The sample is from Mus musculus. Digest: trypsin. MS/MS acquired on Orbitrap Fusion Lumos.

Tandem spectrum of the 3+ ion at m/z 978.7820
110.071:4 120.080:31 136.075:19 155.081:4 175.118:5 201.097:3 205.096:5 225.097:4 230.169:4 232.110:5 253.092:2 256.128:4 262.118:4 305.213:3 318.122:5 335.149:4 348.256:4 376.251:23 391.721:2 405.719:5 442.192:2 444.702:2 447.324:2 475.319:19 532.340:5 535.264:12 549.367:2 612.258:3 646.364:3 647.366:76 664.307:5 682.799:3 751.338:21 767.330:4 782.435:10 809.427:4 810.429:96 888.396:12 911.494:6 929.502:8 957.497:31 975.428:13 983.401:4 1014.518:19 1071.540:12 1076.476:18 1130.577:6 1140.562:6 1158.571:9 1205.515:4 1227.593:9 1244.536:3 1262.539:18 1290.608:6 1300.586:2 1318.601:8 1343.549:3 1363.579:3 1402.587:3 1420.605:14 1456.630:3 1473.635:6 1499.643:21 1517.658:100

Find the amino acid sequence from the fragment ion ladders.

Taking the precursor at m/z 978.7820 with its charge of 3+, we get a neutral mass of 2933.324 Da.

y ions read from the C-terminal end; the starting point is water plus a proton (19.018):
y1 175.118: +156.100 = R
y2 335.149: +160.031 = C(+57.02)
y4 535.264: +200.115 = a gap that fits L/I + S, or T + V (order open)
y5 664.307: +129.043 = E
y6 751.338: +87.031 = S
y7 888.396: +137.058 = H
y8 975.428: +87.032 = S
y9 1076.476: +101.048 = T
y10 1205.515: +129.039 = E
y11 1262.539: +57.024 = G
y12 1363.579: +101.040 = T
y13 1420.605: +57.026 = G
y14 1517.658: +97.053 = P
Subtract the last y ion from the whole peptide (MH+): 1416.67 = unidentified residues

b-ion series, N-terminus onward, starting at 1.007 (a proton):
b1 376.251: +375.244 = A with the terminal +304.21
b2 475.319: +99.068 = V
b3 532.340: +57.021 = G
b4 647.366: +115.026 = D
b5 810.429: +163.063 = Y
b6 957.497: +147.068 = F
b7 1014.518: +57.021 = G
b8 1071.540: +57.022 = G
b9 1158.571: +87.031 = S
b10 1318.601: +160.030 = C(+57.02)

The complement of y 1517.658 lies 99.08 from b 1318.601: V

Combined: [TMTpro]-AVGDYFGGSC[Carbamidomethyl]VPGTGETSHSE<gap 200.115>C[Carbamidomethyl]R. These steps give only the mass of each gap.

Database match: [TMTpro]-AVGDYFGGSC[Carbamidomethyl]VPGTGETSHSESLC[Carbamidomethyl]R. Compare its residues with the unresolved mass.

200.115 Da is SL, whose residues add up to 200.116.
Peptide mass: 2933.324 Da (calculated).

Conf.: 0.99
Interpreted peaks: 1517.66 -> y14 | 810.43 -> b5 | 647.37 -> b4 | 120.08 -> imm F | 957.50 -> b6 | 376.25 -> b1 | 751.34 -> y6 | 1499.64 -> y14-18 | 136.08 -> imm Y | 1014.52 -> b7 | 475.32 -> b2 | 1262.54 -> y11 | 1076.48 -> y9 | 1420.61 -> y13 | 975.43 -> y8 | 535.26 -> y4 | 1071.54 -> b8 | 888.40 -> y7 | 782.44 -> a5 | 1158.57 -> b9 | 929.50 -> a6 | 1318.60 -> b10 | 1140.56 -> b9-18 | 1290.61 -> a10 | 1130.58 -> a9 | 175.12 -> y1 | 205.10 -> internal FG | 318.12 -> y2-17 | 532.34 -> b3 | 664.31 -> y5 | 262.12 -> internal FGG | 256.13 -> internal PGT | 1205.52 -> y10 | 348.26 -> a1 | 335.15 -> y2 | 155.08 -> internal PG | 110.07 -> imm H | 225.10 -> internal SH | 1363.58 -> y12 | 305.21 -> intact tag | 1244.54 -> y11-18 | 1402.59 -> y13-18 | 444.70 -> y7^2 | 442.19 -> internal PGTGE | 447.32 -> a2 | 1300.59 -> b23^2